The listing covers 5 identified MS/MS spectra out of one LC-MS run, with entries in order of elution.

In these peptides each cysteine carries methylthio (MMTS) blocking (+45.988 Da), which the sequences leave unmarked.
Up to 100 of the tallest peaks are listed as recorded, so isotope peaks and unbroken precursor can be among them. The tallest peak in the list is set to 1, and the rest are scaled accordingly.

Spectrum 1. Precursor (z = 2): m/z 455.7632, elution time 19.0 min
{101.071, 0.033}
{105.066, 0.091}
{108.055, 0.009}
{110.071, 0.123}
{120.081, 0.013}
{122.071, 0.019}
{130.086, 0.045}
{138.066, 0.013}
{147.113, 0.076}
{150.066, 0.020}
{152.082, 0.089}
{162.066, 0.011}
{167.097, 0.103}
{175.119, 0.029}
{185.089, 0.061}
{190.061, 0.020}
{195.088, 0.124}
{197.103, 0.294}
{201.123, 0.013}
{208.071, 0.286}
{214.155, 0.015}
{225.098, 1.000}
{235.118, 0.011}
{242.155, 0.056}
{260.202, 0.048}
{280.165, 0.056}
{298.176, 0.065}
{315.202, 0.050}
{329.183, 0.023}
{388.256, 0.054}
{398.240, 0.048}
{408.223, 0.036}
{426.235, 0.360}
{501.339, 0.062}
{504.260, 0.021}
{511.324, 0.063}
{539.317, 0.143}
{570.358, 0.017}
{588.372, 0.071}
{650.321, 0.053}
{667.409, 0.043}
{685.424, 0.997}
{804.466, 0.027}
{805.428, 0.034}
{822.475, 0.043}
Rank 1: AGLSPSHLK as its M+1 isotope
Estimated confidence: 0.98
Molecular formula: C40H68N12O12
Intensity explained: 17%
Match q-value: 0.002
Protein: Prospero homeobox protein 1-like isoform X1 (PROX1, A0AAD8FV31)
Matched peaks: 101.07: a2, 110.07: Imm-H, 130.09: y1-NH3, 147.11: y1, 214.16: a3, 329.18: b4, 398.24: a5, 408.22: b5-H2O, 426.24: b5, 650.32: b7

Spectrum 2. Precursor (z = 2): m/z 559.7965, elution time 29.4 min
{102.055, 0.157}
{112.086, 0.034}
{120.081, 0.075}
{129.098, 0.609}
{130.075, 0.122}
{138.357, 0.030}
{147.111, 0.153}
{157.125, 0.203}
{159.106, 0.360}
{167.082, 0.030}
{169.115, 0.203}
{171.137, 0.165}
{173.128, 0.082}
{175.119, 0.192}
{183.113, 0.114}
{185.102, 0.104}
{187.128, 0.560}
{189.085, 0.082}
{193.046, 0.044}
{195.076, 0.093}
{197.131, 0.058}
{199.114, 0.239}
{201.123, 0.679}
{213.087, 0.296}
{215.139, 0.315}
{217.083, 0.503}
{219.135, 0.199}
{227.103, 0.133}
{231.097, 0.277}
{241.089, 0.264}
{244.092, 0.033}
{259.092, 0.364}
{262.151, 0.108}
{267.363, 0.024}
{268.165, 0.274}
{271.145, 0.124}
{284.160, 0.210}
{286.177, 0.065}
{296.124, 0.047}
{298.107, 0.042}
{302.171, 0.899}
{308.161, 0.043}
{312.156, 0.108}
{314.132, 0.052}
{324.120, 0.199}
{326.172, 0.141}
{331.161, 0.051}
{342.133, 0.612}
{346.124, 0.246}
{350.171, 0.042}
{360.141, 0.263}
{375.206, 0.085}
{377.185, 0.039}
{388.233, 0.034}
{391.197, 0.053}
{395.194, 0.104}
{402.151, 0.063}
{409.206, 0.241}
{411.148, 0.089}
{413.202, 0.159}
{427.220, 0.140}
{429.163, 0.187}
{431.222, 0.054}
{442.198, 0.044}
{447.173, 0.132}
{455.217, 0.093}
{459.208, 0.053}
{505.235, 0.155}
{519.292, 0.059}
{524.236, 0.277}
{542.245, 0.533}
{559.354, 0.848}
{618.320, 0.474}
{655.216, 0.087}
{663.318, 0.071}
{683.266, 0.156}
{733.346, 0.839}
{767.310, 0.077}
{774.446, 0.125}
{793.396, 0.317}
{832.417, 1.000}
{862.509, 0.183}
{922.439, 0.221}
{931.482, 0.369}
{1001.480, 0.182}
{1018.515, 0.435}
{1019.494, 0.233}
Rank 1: VSVVDLNESR as its M+1 isotope
Estimated confidence: 0.99
Molecular formula: C46H80N14O18
Intensity explained: 23%
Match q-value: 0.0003
Protein: UDP-glucose 6-dehydrogenase (EOD39_6744, A0A444U956)
Matched peaks: 102.06: Imm-E, 112.09: Imm-R-NH3, 175.12: y1, 262.15: y2, 268.17: b3-H2O, 286.18: b3, 391.20: y3, 505.24: y4, 618.32: y5, 733.35: y6, 832.42: y7, 931.48: y8, 1001.48: y9-NH3, 1018.52: y9

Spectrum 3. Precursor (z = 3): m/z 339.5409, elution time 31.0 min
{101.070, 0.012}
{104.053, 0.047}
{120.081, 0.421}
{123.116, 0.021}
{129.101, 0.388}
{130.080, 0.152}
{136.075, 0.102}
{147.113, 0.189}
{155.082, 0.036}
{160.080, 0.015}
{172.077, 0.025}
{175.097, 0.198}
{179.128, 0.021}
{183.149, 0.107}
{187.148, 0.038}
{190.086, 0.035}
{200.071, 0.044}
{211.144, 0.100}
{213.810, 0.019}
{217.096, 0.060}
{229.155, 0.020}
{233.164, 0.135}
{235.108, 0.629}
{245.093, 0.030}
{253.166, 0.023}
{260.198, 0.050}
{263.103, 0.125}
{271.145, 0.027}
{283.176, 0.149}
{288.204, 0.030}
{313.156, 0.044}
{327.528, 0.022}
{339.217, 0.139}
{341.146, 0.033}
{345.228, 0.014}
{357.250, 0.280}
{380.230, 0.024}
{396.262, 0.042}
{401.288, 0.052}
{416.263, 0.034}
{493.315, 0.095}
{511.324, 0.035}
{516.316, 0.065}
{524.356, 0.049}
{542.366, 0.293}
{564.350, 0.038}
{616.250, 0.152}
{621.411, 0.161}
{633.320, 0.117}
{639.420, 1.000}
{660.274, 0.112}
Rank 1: DFLPGKPLK as its M+2 isotope
Estimated confidence: 0.99
Molecular formula: C49H79N11O12
Intensity explained: 66%
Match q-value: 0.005
Protein: Aconitate hydratase, mitochondrial (AOXY_G33950, A0AAD8CIW6)
Matched peaks: 120.08: Imm-F, 129.10: y1-H2O, 147.11: y1, 155.08: internal PG, 179.13: y3^2+, 183.15: internal LP-CO, 211.14: internal LP, 213.81: y6^3+, 235.11: a2, 245.09: b2-H2O, 260.20: y2, 263.10: b2, 283.18: internal PGK, 357.25: y3, 380.23: internal PGKP, 396.26: internal LPGK, 493.32: internal PGKPL, 542.37: y5, 639.42: y6

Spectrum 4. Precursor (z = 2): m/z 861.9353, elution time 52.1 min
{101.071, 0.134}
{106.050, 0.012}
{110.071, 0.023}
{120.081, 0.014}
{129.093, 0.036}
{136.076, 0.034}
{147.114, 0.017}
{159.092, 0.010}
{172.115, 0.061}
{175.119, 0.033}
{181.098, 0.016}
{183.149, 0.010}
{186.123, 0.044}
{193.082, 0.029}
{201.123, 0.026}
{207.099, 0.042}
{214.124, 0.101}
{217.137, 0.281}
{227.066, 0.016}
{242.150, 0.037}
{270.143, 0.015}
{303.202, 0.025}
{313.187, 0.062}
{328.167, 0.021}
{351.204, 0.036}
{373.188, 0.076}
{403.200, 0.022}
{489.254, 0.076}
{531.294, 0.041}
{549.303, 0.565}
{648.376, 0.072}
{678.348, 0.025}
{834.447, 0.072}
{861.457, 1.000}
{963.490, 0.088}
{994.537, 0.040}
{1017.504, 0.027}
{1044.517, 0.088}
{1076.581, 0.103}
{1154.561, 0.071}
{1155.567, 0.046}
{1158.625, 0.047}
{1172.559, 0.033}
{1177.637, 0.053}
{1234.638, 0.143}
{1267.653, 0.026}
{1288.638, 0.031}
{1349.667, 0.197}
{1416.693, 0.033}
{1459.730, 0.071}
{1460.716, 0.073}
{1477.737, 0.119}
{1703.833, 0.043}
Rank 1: MIQDGTIERPFQLSS as its M+1 isotope
Estimated confidence: 0.99
Molecular formula: C74H120N20O25S
Intensity explained: 39%
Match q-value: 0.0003
Protein: NADH dehydrogenase [ubiquinone] 1 beta subcomplex subunit 4 (Ndufb4, A0AAD8DEJ3)
Matched peaks: 101.07: Imm-Q, 106.05: y1, 120.08: Imm-F, 193.08: y2, 201.12: internal LS, 217.14: a2, 242.15: internal IQ, 373.19: b3, 678.35: y6, 834.45: y7, 963.49: y8, 1044.52: b9, 1076.58: y9, 1177.64: y10, 1234.64: y11, 1288.64: b11, 1349.67: y12, 1416.69: b12, 1459.73: y13-H2O, 1460.72: y13-NH3, 1477.74: y13

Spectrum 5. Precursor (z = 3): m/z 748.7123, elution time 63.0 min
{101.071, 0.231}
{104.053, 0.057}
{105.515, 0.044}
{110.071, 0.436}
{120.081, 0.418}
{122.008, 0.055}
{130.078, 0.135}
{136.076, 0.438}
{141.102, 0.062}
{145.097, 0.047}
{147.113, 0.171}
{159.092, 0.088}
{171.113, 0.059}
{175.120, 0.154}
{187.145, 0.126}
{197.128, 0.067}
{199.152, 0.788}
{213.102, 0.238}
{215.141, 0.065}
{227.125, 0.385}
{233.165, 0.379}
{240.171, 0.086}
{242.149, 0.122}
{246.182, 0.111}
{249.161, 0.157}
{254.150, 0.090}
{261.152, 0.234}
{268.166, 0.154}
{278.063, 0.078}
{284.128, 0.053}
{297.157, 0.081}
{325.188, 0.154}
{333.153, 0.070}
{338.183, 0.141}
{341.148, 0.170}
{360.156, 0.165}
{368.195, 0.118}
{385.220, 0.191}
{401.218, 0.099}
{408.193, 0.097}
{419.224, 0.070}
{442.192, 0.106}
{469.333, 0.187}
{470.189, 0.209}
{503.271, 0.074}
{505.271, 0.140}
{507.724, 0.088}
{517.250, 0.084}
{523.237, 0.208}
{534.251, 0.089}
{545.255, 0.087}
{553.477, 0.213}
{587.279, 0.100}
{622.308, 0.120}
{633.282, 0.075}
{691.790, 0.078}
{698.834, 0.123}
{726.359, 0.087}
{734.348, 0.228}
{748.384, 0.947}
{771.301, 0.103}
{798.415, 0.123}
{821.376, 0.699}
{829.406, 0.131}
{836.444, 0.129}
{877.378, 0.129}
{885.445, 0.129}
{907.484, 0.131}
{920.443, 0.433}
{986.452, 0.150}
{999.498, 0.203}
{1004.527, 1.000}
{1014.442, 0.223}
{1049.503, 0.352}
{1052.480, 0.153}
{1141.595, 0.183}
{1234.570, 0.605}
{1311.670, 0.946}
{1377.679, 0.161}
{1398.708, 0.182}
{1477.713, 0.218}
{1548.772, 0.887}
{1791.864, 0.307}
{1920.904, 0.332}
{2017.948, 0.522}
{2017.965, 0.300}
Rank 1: ILPENEPYFHPATIVCQVK
Estimated confidence: 0.99
Molecular formula: C103H158N24O28S2
Error: +1.4 ppm
Intensity explained: 36%
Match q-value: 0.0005
Protein: Zona pellucida AX (ZPAX, A0A1S6PDB2)
Peptide ends: one end was not made by the enzyme
Matched peaks: 101.07: Imm-Q, 110.07: Imm-H, 120.08: Imm-F, 136.08: Imm-Y, 147.11: y1, 246.18: y2, 341.15: internal PEN, 368.20: y6^2+, 408.19: internal PYF, 470.19: internal PENE, 523.24: y4, 545.26: internal PYFH, 622.31: y5, 726.36: y12^2+, 836.44: y7, 907.48: y8, 1004.53: y9, 1049.50: b18^2+, 1141.60: y10, 1548.77: y13, 1791.86: y15, 1920.90: y16, 2017.95: y17

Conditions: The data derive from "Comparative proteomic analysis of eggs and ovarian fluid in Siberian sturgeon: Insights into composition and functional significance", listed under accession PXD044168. The sample was taken from Acipenser baerii. Comparative proteomic study of eggs and ovarian fluid collected from the same five hormonally stimulated Siberian sturgeon females in the spawning season. The aim was to characterise the protein composition of both materials and identify differentially abundant proteins and their functions. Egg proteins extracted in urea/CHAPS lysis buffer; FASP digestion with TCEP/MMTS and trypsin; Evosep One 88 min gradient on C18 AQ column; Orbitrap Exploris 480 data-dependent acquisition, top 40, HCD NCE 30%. Peptides were generated by digestion with trypsin. Run on Orbitrap Exploris 480.